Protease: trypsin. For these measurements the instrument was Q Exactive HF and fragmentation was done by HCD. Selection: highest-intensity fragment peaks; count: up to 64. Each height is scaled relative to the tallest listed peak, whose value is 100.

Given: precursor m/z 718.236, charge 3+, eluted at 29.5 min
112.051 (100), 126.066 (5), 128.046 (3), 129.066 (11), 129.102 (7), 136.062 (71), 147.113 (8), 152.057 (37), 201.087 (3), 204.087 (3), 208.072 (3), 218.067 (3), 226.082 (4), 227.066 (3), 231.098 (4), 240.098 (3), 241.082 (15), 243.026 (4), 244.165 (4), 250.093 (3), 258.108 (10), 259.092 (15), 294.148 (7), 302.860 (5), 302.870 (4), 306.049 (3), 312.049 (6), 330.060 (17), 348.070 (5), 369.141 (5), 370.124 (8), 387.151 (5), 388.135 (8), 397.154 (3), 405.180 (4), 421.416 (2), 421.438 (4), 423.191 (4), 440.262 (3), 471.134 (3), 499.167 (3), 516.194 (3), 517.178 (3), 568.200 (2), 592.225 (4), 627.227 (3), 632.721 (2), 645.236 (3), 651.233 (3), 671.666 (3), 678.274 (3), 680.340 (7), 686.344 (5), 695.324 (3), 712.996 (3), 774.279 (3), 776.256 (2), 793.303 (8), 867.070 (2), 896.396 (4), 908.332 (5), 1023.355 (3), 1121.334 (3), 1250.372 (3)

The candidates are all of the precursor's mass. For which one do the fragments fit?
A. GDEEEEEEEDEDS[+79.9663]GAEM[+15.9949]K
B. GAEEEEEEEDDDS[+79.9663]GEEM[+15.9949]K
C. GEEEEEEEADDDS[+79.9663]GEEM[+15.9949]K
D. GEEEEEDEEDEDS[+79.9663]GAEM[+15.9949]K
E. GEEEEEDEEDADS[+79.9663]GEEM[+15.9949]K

(B)

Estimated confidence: confident, 99%
Peak labels: 147.113 (y1) | 294.148 (y2) | 423.191 (y3) | 776.256 (y6) | 1121.334 (y9) | 1250.372 (y10) | 129.066 (b2) | 258.108 (b3) | 387.151 (b4) | 516.194 (b5) | 645.236 (b6) | 774.279 (b7) | 129.102 (y1-H2O) | 405.180 (y3-H2O) | 592.225 (y5-NH3) | 678.274 (y6-H3PO4) | 793.303 (y7-H3PO4) | 397.154 (y7-H3PO4²⁺) | 908.332 (y8-H3PO4) | 1023.355 (y9-H3PO4) | 240.098 (b3-H2O) | 369.141 (b4-H2O) | 627.227 (b6-H2O) | 370.124 (int EEE-H2O) | 388.135 (int EEE) | 517.178 (int EEEE)